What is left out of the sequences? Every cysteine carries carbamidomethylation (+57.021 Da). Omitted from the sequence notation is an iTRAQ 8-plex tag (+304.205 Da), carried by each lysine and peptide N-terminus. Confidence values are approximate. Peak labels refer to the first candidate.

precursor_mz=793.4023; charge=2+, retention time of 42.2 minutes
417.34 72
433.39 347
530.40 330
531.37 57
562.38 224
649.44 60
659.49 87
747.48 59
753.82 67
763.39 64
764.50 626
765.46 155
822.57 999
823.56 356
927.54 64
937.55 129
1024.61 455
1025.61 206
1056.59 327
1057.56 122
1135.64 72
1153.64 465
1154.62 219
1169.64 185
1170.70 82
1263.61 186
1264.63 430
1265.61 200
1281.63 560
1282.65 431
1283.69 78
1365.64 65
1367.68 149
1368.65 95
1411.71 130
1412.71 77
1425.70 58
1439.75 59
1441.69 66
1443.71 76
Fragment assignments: y3 +LER 417.34 | y4 +I 530.40 | y5 +E 659.49 | y6 +Y 822.57 | y7 +D 937.55 | y8 +S 1024.61 | y9 +E 1153.64 | b1 +Q 433.39 | b2 +E 562.38 | b3 +S 649.44 | b4 +D 764.50 | b5 +Y 927.54 | b6 +E 1056.59 | b7 +I 1169.64 | b9 +LE 1411.71 | y9-18 1135.64 | b4-17 747.48 | y4 iso1 531.37 | b4 iso1 765.46 | y6 iso1 823.56 | y8 iso1 1025.61 | b6 iso1 1057.56 | y9 iso1 1154.62 | b7 iso1 1170.70 | b9 iso1 1412.71
Candidate peptides: {"QESDYEILER": 0.99}
Mods: only the fixed ones | Elemental formula: C61[13C]7H108N17[15N]O25 | Calculated mass: 1584.7938 Da | Matched intensity: 70% | Bond coverage: 8 of 9 | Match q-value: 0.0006 | From protein: Isoleucine--tRNA ligase, cytoplasmic (Iars1, F1LS86) | Residues: 269-278 | Precursor neutral mass: 1584.790 Da | Residues whose order the peaks leave open: L8-E9

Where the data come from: Sampled organism(s): Rattus rattus. Peptides were generated by digestion with trypsin. How were the spectra acquired? On LTQ Orbitrap Velos, using CID. The fragment scans are low resolution (about ±0.5 m/z).